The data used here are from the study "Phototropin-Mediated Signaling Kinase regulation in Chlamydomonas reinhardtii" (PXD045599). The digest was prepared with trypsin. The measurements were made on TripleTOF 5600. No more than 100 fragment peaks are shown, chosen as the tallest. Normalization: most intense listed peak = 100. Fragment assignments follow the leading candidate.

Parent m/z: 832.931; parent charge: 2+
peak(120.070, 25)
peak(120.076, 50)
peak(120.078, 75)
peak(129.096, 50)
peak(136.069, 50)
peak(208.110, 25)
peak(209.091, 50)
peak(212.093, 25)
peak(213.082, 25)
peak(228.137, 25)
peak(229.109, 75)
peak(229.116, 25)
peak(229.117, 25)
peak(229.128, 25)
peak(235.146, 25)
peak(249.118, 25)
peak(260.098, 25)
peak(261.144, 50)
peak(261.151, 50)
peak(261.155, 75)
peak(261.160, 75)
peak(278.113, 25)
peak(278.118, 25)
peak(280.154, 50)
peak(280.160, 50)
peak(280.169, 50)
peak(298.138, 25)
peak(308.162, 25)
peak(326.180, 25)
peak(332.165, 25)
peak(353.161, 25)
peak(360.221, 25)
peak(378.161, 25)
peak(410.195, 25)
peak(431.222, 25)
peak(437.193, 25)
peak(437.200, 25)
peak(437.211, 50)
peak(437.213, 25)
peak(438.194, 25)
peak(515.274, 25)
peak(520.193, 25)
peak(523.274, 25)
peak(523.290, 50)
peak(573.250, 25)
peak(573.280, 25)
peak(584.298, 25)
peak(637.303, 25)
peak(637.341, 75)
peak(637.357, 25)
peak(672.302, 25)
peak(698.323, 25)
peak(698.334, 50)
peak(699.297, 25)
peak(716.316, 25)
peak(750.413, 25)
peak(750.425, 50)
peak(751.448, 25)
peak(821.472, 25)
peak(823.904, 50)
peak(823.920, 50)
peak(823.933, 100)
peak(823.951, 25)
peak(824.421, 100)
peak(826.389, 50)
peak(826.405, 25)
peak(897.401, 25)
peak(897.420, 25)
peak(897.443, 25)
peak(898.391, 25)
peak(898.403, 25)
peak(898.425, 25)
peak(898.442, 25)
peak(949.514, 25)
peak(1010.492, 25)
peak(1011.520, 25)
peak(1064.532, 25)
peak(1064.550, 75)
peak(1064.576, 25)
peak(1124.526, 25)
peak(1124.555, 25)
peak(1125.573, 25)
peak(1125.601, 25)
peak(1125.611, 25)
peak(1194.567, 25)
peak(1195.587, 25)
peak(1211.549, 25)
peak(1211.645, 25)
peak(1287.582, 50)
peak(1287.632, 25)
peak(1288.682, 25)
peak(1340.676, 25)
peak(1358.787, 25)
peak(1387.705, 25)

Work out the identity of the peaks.
824.421 p-NH3²⁺; 261.155 y2; 637.341 y5; 209.091 b2-NH3; 523.290 y4; 823.920 p-H2O²⁺; 826.389 b7-H2O; 1287.582 b11-H2O; 208.110 b2-H2O; 308.162 b3-NH3; 360.221 y3; 437.200 b4-NH3; 698.323 b6-H2O; 699.297 b6-NH3; 716.316 b6; 750.413 y6; 897.420 b8-H2O; 898.391 b8-NH3; 949.514 y8; 1010.492 b9-H2O; 1064.532 y9; 1124.526 b10-H2O; 1194.567 y10-NH3

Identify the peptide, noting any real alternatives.
QPVEFDQAINYVNK, probability 99%